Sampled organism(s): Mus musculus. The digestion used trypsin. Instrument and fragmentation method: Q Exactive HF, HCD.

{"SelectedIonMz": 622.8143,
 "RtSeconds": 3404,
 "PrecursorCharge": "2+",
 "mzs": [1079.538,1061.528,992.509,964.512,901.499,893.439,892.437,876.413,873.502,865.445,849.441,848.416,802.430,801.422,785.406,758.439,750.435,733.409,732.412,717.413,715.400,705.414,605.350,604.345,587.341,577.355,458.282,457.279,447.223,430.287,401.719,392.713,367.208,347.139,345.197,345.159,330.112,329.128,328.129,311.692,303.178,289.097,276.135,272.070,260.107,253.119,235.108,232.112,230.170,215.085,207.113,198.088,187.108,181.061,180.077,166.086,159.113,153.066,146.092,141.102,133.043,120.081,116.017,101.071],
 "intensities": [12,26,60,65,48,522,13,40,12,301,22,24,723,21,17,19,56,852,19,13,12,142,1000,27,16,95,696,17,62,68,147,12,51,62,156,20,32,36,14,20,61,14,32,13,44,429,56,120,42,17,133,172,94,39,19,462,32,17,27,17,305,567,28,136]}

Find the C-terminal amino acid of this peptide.
The residue is phenylalanine (F).

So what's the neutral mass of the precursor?
1243.614 Da, found by subtracting 1.00728 from the m/z and multiplying the difference by 2.

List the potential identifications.
[TMT6plex]-DLFQC[Carbamidomethyl]VSF 99%

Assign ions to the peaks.
| m/z | ion |
|---|---|
| 101.071 | Imm-Q |
| 120.081 | Imm-F |
| 133.043 | Imm-C(cam) |
| 159.113 | int VS-CO |
| 166.086 | y1 |
| 187.108 | int VS |
| 230.170 | whole tag |
| 232.112 | int C[Carbamidomethyl]V-CO |
| 235.108 | y2-H2O |
| 253.119 | y2 |
| 260.107 | int C[Carbamidomethyl]V |
| 276.135 | int FQ |
| 289.097 | int QC[Carbamidomethyl] |
| 329.128 | int C[Carbamidomethyl]VS-H2O |
| 345.197 | b1 |
| 347.139 | int C[Carbamidomethyl]VS |
| 430.287 | a2 |
| 458.282 | b2 |
| 577.355 | a3 |
| 587.341 | b3-H2O |
| 605.350 | b3 |
| 705.414 | a4 |
| 715.400 | b4-H2O |
| 733.409 | b4 |
| 865.445 | a5 |
| 876.413 | b5-NH3 |
| 893.439 | b5 |
| 964.512 | a6 |
| 992.509 | b6 |
| 1061.528 | b7-H2O |
| 1079.538 | b7 |

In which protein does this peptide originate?
Murinoglobulin-1 (Mug1, P28665), residues 82 to 89; number of other genes with the same peptide: 2.

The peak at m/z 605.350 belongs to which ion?
You are looking at b3 at m/z 605.350, which corresponds to the first 3 residues (DLF), charge 1+.